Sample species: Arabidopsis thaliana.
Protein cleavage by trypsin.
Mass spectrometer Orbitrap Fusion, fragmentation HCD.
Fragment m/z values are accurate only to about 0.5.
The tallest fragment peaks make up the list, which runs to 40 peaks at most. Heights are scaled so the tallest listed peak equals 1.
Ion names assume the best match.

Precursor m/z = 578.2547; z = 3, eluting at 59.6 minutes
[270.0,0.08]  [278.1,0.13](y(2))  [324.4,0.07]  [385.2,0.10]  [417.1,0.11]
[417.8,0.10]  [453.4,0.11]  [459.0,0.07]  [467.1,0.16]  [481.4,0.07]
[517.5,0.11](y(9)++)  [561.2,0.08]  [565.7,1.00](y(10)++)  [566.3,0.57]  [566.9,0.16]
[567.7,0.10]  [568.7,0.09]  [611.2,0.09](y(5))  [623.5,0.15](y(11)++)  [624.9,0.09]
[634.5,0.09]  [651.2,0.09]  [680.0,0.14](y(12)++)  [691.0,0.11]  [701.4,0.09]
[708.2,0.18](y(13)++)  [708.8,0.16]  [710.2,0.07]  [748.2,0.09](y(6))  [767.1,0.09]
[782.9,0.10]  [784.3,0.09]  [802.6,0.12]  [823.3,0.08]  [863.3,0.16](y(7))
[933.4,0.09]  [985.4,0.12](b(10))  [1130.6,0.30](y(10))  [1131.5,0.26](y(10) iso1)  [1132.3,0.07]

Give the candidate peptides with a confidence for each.
GEMGLDPGIDHMMAMK
Match probability: 0.99

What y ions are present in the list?
y2, y5, y6, y7, y9, y10, y11, y12 and y13.

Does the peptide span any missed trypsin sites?
Count: 0.

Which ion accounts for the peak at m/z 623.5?
The ion y(11)++ accounts for m/z 623.5: the last 11 residues (DPGIDHMMAMK), charge 2+.